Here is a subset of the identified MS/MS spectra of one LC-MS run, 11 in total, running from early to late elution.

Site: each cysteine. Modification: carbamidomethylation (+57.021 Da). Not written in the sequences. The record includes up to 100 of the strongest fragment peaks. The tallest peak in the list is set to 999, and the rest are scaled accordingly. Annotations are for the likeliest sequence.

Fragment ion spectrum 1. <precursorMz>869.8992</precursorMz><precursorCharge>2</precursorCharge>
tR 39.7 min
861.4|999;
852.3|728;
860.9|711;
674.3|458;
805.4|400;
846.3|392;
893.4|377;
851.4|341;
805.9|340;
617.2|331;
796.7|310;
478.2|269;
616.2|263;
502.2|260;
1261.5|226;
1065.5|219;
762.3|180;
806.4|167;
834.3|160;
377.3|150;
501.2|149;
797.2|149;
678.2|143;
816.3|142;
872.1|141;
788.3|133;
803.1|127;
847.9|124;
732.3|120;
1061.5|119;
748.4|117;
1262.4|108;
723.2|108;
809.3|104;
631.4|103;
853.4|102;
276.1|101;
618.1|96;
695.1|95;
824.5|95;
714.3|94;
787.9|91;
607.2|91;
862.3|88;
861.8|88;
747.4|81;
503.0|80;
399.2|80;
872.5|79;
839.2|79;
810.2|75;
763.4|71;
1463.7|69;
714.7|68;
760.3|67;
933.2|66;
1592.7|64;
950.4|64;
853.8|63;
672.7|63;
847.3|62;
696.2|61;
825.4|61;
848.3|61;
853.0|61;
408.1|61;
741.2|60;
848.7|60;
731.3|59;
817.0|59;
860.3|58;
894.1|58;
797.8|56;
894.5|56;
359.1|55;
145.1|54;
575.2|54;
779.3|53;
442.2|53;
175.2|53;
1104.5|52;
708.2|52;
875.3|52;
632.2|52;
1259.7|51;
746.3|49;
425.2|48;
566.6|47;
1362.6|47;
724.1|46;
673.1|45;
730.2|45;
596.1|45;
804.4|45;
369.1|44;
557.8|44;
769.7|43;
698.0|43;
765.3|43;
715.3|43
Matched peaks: 276.1 y2 +EK, 377.3 y3 +T, 478.2 y4 +T, 607.2 y5 +E, 678.2 y6 +A, 806.4 y7 +K, 893.4 y8 +S, 1065.5 y10 +GD, 399.2 b3 +RIE, 674.3 b5 +CD, 731.3 b6 +G, 846.3 b7 +D, 933.2 b8 +S, 1061.5 b9 +K, 1261.5 b11 +AE, 631.4 b11^2, 1362.6 b12 +T, 1463.7 b13 +T, 732.3 b13^2, 1592.7 b14 +E, 796.7 b14^2, 359.1 y3-H2O, 714.3 b6-NH3, 1104.5 a10, 861.4 parent-H2O^2, 847.3 b7 iso1, 1262.4 b11 iso1
Matches:
  RIECDGDSKAETTEK (confident, 99%)
Modified residues: only the fixed ones
Monoisotopic mass: 1737.7839 Da
Backbone bonds with an ion: 11 of 14
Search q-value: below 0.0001
Measured neutral mass: 1737.784 Da

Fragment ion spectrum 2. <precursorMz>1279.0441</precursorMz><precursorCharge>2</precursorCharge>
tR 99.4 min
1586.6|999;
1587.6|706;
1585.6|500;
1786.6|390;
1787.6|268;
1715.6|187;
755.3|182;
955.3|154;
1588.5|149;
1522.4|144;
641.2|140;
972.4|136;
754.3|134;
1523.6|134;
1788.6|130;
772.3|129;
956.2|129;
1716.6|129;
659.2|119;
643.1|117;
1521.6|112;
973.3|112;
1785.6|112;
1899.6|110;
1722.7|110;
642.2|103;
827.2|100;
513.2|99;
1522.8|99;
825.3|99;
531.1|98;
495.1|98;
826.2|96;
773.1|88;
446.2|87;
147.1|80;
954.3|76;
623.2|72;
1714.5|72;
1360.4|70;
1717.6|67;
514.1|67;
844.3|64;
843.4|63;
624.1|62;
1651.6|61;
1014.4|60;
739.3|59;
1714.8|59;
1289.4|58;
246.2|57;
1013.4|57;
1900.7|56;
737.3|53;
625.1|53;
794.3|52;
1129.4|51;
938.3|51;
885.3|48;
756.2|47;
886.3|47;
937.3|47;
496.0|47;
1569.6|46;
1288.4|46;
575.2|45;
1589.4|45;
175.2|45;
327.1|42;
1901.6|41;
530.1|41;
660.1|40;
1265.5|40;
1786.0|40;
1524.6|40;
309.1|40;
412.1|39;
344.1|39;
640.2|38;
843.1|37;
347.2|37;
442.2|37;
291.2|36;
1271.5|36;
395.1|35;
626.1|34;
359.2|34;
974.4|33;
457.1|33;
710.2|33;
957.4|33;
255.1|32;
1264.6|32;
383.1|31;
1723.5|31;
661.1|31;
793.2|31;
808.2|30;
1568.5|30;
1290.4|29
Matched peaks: 175.2 y1 +R, 246.2 y2 +A, 359.2 y3 +L, 446.2 y4 +S, 575.2 y5 +E, 885.3 y7 +M(ox)Y, 1013.4 y8 +Q, 1288.4 y10 +CD, 1585.6 y13 +PEA, 1714.8 y14 +E, 1785.6 y15 +A, 531.1 b5, 659.2 b6 +Q, 772.3 b7 +I, 843.4 b8 +A, 972.4 b9 +E, 1271.5 y10-NH3, 1568.5 y13-NH3, 412.1 b4-H2O, 513.2 b5-H2O, 641.2 b6-H2O, 754.3 b7-H2O, 755.3 b7-NH3, 825.3 b8-H2O, 954.3 b9-H2O, 955.3 b9-NH3, 660.1 b6 iso1, 756.2 b7-NH3 iso1
Matches:
  EGENTQIAEPEACDQM(ox)YESLAR (confident, 99%)
Modified residues: oxidation on M16
Monoisotopic mass: 2556.0744 Da
Backbone bonds with an ion: 13 of 21
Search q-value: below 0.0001
Protein match: Ubiquinol-cytochrome c reductase complex assembly factor 2 (Uqcc2, Q9CQY6)
Residues: 41-62
Measured neutral mass: 2556.074 Da

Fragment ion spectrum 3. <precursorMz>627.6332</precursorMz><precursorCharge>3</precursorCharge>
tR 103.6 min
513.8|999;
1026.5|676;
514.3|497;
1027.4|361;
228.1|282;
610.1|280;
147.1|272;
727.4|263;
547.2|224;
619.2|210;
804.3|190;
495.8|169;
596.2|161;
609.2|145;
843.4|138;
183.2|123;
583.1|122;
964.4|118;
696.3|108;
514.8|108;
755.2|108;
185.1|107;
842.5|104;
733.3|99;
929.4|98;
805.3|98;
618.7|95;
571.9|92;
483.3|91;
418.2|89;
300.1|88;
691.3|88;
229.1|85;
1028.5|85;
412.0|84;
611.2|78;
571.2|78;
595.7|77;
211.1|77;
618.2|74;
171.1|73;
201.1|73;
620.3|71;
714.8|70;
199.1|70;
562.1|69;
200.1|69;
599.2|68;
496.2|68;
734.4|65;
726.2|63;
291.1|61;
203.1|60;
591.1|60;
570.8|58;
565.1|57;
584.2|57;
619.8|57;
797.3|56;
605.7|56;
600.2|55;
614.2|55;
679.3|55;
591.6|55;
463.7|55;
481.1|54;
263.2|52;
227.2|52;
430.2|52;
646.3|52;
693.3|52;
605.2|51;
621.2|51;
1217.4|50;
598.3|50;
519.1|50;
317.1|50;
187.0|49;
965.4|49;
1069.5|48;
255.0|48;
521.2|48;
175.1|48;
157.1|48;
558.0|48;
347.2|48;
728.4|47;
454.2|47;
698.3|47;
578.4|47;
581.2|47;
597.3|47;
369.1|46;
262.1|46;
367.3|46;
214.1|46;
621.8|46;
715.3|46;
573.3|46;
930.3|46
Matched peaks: 175.1 y1 +R, 262.1 y2 +S, 418.2 y4 +GV, 547.2 y5 +E, 646.3 y6 +V, 733.3 y7 +S, 964.4 y9 +CA, 596.2 y11^2 +LL, 691.3 b7, 618.7 b12^2, 715.3 y7-H2O, 609.2 b12-H2O^2, 804.3 b8 or y8, 965.4 y9 iso1
Matches:
  GVDSQGM(ox)LLCASVEGVSR (fairly confident, 90%)
Modified residues: oxidation on M7
Monoisotopic mass: 1879.8768 Da
Backbone bonds with an ion: 8 of 17
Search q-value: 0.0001
Protein match: Tyrosine--tRNA ligase, cytoplasmic (Yars1, Q91WQ3)
Residues: 433-450
Measured neutral mass: 1879.878 Da

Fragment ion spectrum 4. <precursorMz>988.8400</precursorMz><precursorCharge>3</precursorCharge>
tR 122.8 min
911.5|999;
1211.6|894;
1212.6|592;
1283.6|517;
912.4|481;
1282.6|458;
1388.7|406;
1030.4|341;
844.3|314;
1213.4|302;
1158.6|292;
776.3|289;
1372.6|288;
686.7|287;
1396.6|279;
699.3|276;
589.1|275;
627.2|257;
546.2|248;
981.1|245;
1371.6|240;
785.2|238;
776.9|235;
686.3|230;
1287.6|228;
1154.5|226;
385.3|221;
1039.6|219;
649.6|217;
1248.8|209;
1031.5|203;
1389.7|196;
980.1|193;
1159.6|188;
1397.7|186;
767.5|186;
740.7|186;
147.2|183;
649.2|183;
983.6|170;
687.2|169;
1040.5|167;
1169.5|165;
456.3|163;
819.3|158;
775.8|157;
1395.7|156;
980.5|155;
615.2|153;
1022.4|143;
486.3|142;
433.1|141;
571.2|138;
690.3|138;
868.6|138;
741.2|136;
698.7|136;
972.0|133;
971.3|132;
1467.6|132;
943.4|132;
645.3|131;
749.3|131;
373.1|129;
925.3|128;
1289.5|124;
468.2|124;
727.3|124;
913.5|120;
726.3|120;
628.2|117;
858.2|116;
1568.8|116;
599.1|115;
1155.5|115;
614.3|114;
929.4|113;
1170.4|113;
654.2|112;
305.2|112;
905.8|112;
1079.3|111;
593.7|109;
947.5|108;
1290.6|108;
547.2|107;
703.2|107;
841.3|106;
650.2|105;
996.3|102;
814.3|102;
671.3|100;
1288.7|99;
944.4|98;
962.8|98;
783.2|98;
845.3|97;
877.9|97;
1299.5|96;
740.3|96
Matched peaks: 385.3 y3 +PLR, 486.3 y4 +T, 614.3 y5 +Q, 814.3 y7 +TV, 911.5 y8 +P, 456.3 y8^2, 1039.6 y9 +Q, 1154.5 y10 +D, 1211.6 y11 +G, 1282.6 y12 +A, 1395.7 y13 +L, 972.0 y18^2, 1287.6 y24^2, 627.2 b6, 925.3 b9 +PNS, 1022.4 b10 +P, 1169.5 b11 +F, 649.2 b12^2 +Q, 1396.6 b13 +V, 749.3 b14^2 +T, 841.3 b16^2 +AL, 905.8 b18^2 +AG, 468.2 y4-H2O, 373.1 b4-H2O, 740.3 b14-H2O^2, 628.2 b6 iso1, 912.4 y8 iso1, 1040.5 y9 iso1, 1155.5 y10 iso1, 1170.4 b11 iso1, 1212.6 y11 iso1, 1397.7 b13 iso1
Matches:
  FGGEHVPNSPFQVTALAGDQPTVQTPLR isolated at M+1 (fairly confident, 90%)
Modified residues: none
Monoisotopic mass: 2962.4937 Da
Backbone bonds with an ion: 18 of 27
Measured neutral mass: 2963.498 Da (M+1 peak)

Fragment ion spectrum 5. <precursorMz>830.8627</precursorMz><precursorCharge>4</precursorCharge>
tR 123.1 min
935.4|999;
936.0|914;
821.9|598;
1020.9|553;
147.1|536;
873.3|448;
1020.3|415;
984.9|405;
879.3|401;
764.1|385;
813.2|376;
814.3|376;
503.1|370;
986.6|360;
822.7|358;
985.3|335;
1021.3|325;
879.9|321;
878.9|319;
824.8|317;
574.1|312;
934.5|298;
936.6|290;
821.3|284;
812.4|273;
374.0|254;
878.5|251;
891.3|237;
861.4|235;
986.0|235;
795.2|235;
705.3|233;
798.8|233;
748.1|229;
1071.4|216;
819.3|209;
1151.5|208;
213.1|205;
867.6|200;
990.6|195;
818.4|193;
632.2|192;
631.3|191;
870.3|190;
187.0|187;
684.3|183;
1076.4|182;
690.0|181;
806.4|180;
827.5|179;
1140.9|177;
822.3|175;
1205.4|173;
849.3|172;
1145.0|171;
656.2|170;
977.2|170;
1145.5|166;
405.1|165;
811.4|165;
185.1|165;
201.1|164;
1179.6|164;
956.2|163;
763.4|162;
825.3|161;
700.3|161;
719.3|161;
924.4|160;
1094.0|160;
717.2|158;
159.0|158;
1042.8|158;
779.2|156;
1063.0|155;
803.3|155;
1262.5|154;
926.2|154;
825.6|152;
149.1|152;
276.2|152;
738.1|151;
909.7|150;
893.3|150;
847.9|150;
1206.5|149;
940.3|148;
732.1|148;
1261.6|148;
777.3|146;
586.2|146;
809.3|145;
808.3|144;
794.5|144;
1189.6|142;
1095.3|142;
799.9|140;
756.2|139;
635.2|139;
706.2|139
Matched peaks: 147.1 y1 +K, 276.2 y2 +E, 405.1 y3 +E, 756.2 y6 +HTL, 924.4 y8 +AP, 821.3 y14^2, 879.3 y15^2 +D, 985.3 y17^2 +VI, 1094.0 y19^2 +M(ox)A, 705.3 b6, 891.3 b7 +W, 374.0 b3-H2O, 503.1 b4-H2O, 574.1 b5-H2O, 935.4 y16^2 or b24^3, 1020.3 b8 or y18^2, 159.0 imm(W), 706.2 b6 iso1
Matches:
  EDM(ox)EALWENM(ox)AVIDCFASDHAPHTLEEK (confident, 99%)
Modified residues: oxidation on M3 and oxidation on M10
Monoisotopic mass: 3319.4108 Da
Backbone bonds with an ion: 11 of 27
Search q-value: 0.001
Protein match: Multifunctional protein CAD (Cad, B2RQC6)
Residues: 1668-1695
Measured neutral mass: 3319.422 Da

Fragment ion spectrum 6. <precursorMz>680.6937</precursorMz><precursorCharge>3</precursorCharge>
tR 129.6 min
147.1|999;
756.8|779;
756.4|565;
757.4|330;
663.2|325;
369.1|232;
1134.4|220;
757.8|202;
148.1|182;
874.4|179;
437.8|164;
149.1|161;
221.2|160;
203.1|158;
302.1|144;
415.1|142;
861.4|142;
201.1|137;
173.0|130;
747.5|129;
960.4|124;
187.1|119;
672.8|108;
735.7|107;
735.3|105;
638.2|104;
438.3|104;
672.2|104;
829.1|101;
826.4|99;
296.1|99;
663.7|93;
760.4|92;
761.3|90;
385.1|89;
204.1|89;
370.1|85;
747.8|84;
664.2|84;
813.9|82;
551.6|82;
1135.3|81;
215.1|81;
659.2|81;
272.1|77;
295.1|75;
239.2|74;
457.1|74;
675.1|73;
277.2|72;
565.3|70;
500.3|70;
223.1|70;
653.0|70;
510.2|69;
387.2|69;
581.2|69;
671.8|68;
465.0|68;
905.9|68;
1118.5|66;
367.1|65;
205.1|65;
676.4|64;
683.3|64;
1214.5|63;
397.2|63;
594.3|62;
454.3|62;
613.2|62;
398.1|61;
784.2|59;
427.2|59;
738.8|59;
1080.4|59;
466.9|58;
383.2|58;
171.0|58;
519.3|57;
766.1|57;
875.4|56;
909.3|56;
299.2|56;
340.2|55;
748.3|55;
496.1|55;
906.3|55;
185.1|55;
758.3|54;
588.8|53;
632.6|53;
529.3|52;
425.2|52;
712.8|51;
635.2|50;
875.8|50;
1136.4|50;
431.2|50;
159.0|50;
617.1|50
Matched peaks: 147.1 y1 +K, 438.3 y3 +YQ, 427.2 y7^2, 663.7 y11^2, 201.1 b2 +SL, 272.1 b3 +A, 385.1 b4 +I, 861.4 b8, 960.4 b9 +V, 594.3 b11^2 +LN, 874.4 b16-H2O^2, 173.0 a2, 638.2 y5 or b12^2
Matches:
  SLAILESM(ox)VLNSQSLYQK (confident, 99%)
Modified residues: oxidation on M8
Monoisotopic mass: 2039.0609 Da
Backbone bonds with an ion: 9 of 17
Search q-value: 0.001
Protein match: Engulfment and cell motility protein 2 (Elmo2, Q8BHL5)
Residues: 193-210
Measured neutral mass: 2039.059 Da

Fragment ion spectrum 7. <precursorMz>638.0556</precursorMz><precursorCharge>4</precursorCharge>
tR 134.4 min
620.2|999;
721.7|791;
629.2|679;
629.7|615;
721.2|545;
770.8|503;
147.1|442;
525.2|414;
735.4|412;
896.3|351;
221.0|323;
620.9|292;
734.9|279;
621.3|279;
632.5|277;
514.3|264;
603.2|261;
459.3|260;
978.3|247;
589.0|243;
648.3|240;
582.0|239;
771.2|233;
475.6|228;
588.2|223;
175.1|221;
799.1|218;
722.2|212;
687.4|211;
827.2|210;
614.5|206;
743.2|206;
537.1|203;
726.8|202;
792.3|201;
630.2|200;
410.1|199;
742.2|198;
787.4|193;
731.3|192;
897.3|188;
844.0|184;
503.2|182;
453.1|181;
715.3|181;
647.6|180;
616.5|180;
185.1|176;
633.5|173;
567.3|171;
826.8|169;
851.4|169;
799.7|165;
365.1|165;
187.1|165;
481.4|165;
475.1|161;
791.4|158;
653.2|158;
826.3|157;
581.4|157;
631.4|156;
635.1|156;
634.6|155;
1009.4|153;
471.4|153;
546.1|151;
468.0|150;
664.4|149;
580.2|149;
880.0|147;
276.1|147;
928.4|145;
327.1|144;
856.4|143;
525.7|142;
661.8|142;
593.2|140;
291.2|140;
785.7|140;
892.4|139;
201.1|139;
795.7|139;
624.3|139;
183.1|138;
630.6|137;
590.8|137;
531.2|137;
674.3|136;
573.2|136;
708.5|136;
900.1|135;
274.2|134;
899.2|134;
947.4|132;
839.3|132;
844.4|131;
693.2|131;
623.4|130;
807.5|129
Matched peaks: 175.1 y1 +R, 475.1 y3 +YH, 588.2 y4 +L, 687.4 y5 +V, 721.7 y11^2, 770.8 y12^2 +V, 365.1 b4, 896.3 b9, 1009.4 b10 +L, 620.2 b7-H2O, 897.3 b9 iso1
Matches:
  GPPLSEGEELVM(ox)DEEAYVLYHR (confident, 98%)
Modified residues: oxidation on M12
Monoisotopic mass: 2548.1792 Da
Backbone bonds with an ion: 8 of 21
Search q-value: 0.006
Protein match: Glutamate-rich WD repeat-containing protein 1 (Grwd1, Q810D6)
Residues: 38-59
Measured neutral mass: 2548.193 Da

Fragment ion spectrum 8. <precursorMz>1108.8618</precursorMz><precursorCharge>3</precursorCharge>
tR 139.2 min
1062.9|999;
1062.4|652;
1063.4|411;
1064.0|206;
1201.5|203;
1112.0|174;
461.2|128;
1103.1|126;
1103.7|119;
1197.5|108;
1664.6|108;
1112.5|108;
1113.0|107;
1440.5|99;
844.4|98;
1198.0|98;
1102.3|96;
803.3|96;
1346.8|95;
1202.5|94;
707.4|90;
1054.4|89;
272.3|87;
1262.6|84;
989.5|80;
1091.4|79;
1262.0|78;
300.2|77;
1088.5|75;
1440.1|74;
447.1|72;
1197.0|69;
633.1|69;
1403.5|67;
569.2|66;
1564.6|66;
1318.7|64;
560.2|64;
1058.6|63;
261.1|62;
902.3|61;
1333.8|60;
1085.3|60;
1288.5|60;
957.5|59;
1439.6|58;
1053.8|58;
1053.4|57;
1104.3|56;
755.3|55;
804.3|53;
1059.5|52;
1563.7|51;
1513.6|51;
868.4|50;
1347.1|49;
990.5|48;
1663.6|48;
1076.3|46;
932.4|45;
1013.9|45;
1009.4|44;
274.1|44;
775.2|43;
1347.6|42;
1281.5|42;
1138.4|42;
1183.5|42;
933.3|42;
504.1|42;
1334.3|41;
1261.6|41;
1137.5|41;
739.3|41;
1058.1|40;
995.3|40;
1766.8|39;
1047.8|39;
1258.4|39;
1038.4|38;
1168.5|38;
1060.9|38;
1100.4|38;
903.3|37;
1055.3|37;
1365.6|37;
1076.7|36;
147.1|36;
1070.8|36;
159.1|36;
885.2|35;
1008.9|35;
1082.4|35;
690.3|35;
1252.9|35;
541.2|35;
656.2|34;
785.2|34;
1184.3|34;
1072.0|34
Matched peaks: 147.1 y1 +K, 261.1 y2 +N, 461.2 y4 +SI, 560.2 y5 +V, 707.4 y6 +F, 844.4 y7 +H, 957.5 y8 +L, 1058.6 y9 +T, 1288.5 y11 +TE, 1563.7 y13 +CD, 1664.6 y14 +T, 1013.9 y17^2 +CTT, 1062.9 y18^2 +P, 1112.0 y19^2 +V, 1168.5 y20^2 +L, 1197.5 y21^2 +G, 1261.6 y22^2 +E, 1346.8 y24^2 +GL, 1439.6 y26^2 +GE, 300.2 b2 +WL, 447.1 b3 +M(ox), 504.1 b4 +G, 633.1 b5 +E, 803.3 b7 +GL, 932.4 b8 +E, 989.5 b9 +G, 1102.3 b10 +L, 1201.5 b11 +V, 785.2 b7-H2O, 1183.5 b11-H2O, 1440.5 b13-H2O, 804.3 b7 iso1, 990.5 b9 iso1, 1059.5 y9 iso1, 1184.3 b11-H2O iso1, 1202.5 b11 iso1
Matches:
  WLM(ox)GEGLEGLVPCTTTCDTETLHFVSINK (confident, 99%)
Modified residues: oxidation on M3
Monoisotopic mass: 3323.5512 Da
Backbone bonds with an ion: 21 of 28
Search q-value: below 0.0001
Protein match: Paired amphipathic helix protein Sin3a (Sin3a, Q60520)
Residues: 1234-1262
Measured neutral mass: 3323.564 Da

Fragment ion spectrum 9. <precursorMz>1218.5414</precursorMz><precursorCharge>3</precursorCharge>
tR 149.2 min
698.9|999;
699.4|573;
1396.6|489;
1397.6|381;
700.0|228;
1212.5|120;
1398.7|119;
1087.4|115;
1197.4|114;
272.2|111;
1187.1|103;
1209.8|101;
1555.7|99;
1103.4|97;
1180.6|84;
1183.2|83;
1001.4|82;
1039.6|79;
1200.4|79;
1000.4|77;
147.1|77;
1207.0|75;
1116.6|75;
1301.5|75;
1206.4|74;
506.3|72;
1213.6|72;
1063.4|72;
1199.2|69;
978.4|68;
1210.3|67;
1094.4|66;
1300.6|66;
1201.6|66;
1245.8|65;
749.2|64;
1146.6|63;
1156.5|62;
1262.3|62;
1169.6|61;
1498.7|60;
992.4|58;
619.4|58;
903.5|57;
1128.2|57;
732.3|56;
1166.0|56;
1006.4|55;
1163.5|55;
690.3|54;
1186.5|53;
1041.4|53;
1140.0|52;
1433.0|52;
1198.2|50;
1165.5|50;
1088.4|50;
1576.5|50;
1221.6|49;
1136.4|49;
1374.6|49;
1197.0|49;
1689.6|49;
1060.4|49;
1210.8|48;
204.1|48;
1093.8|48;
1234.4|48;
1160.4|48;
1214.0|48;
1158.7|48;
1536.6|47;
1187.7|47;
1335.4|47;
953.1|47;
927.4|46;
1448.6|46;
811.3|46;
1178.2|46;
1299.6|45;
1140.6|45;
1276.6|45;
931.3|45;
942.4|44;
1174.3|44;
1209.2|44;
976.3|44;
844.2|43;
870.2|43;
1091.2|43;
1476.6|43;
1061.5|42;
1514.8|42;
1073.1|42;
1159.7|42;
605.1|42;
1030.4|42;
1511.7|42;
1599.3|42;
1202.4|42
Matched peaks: 272.2 y2 +PR, 506.3 y4 +SF, 619.4 y5 +L, 732.3 y6 +L, 903.5 y8 +GN, 1000.4 y9 +P, 1087.4 y10 +S, 1299.6 y12 +PD, 1396.6 y13 +P, 698.9 y13^2, 1039.6 y19^2, 1262.3 b11, 1576.5 b15, 1689.6 b16 +L, 1536.6 y15-H2O, 1212.5 parent-H2O^3, 1088.4 y10 iso1, 1397.6 y13 iso1
Matches:
  AEEEECENDGVGGSLLCSYGTPPDSPGNLLSFPR (fairly confident, 90%)
Modified residues: only the fixed ones
Monoisotopic mass: 3652.5934 Da
Backbone bonds with an ion: 12 of 33
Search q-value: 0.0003
Protein match: Phosphatidylinositol 5-phosphate 4-kinase type-2 beta (Pip4k2b, Q80XI4)
Residues: 302-335
Measured neutral mass: 3652.602 Da

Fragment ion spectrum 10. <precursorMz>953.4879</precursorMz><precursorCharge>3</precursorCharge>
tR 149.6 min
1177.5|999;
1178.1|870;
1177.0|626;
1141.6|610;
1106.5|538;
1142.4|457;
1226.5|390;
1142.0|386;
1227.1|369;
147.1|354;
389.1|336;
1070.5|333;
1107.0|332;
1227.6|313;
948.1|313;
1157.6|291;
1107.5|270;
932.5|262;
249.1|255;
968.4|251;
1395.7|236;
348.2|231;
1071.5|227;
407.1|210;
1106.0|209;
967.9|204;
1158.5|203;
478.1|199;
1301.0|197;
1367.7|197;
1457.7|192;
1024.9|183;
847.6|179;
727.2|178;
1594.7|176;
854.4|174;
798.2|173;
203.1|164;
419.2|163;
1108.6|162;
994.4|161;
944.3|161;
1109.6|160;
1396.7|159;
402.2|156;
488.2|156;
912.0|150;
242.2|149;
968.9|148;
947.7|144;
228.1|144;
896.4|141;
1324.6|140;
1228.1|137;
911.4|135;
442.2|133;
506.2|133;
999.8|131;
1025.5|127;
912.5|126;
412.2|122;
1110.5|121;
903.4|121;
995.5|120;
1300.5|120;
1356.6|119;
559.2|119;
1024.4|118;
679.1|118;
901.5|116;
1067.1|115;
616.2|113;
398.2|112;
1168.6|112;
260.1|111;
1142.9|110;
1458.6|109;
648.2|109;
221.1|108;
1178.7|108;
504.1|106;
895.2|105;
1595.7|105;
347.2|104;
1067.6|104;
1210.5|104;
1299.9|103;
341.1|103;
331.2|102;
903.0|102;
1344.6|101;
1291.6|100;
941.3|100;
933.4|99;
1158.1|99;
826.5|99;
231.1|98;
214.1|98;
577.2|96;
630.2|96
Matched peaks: 147.1 y1 +K, 331.2 y3 +IA, 402.2 y4 +A, 1070.5 y10, 1157.6 y11 +S, 1457.7 y13 +NW, 1594.7 y14 +H, 798.2 y14^2, 847.6 y15^2 +V, 911.4 y16^2 +Q, 968.4 y17^2 +I, 1024.9 y18^2 +L, 1106.5 y19^2 +Y, 1141.6 y20^2 +A, 1177.5 y21^2 +A, 1226.5 y22^2 +V, 1300.5 y23^2 +M(ox), 260.1 b3 +SAT, 407.1 b4 +M(ox), 506.2 b5 +V, 577.2 b6 +A, 648.2 b7 +A, 895.2 b16^2, 1356.6 b25^2, 826.5 y8-H2O, 389.1 b4-H2O, 488.2 b5-H2O, 559.2 b6-H2O, 630.2 b7-H2O, 947.7 parent-H2O^3, 1071.5 y10 iso1, 1458.6 y13 iso1, 1595.7 y14 iso1
Matches:
  SATM(ox)VAAYLIQVHNWSPEEAIEAIAK (confident, 99%)
Modified residues: oxidation on M4
Monoisotopic mass: 2857.4320 Da
Backbone bonds with an ion: 16 of 25
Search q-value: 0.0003
Protein match: Phosphatidylglycerophosphatase and protein-tyrosine phosphatase 1 (Ptpmt1, Q66GT5)
Residues: 139-164
Measured neutral mass: 2857.442 Da

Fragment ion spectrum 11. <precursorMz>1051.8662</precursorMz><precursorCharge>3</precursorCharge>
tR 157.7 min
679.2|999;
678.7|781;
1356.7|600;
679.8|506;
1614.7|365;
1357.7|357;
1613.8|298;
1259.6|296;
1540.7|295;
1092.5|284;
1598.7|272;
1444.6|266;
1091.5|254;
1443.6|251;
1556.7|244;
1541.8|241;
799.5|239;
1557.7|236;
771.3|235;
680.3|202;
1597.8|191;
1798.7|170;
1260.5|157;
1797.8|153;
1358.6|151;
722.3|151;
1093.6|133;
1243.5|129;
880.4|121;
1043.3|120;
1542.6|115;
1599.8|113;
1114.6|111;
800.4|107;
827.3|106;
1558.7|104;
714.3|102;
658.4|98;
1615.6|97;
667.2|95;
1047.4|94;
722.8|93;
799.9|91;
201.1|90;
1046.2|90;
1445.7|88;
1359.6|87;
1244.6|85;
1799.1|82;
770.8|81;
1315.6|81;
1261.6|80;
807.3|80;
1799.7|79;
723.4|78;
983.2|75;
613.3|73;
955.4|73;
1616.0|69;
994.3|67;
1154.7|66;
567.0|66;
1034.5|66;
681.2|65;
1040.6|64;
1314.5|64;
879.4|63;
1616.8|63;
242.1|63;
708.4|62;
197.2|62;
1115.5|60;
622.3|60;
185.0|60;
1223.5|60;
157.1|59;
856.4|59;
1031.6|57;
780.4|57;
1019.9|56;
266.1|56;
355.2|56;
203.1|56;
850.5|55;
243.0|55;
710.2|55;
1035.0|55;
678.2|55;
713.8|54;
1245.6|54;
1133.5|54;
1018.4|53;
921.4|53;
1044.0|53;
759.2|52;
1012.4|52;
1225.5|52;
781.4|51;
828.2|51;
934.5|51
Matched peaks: 667.2 y5, 780.4 y6 +L, 879.4 y7 +V, 994.3 y8 +D, 1091.5 y9 +P, 1259.6 y11 +PA, 1356.7 y12 +P, 679.2 y12^2, 1540.7 y14 +PS, 771.3 y14^2, 1597.8 y15 +G, 799.5 y15^2, 714.3 b6, 827.3 b7 +L, 1114.6 b10 +SSL, 1243.5 b11 +E, 622.3 b11^2, 1314.5 b12 +A, 1556.7 b14 +EL, 1613.8 b15 +G, 807.3 b15^2, 1797.8 b17 +PS, 157.1 y1-H2O, 1225.5 b11-H2O, 722.3 b13^2 or y13^2, 1443.6 y13 or b13, 828.2 b7 iso1, 1115.5 b10 iso1, 1244.6 b11 iso1, 1260.5 y11 iso1, 1357.7 y12 iso1, 1541.8 y14 iso1, 1557.7 b14 iso1, 1614.7 b15 iso1, 1798.7 b17 iso1
Matches:
  GRLEEELSSLEAELGPSPPAPDVLEFTDR (fairly confident, 90%)
Modified residues: none
Monoisotopic mass: 3152.5514 Da
Backbone bonds with an ion: 14 of 28
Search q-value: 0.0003
Protein match: Vacuolar protein sorting-associated protein 51 homolog (Vps51, Q3UVL4)
Residues: 278-306
Measured neutral mass: 3152.577 Da

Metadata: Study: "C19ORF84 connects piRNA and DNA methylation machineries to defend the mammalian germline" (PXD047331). The sample is from Mus musculus. The peptides come from proteins digested with trypsin. Fragment spectra were generated by HCD and measured on Orbitrap Fusion Lumos. Fragment m/z values are accurate only to about 0.5.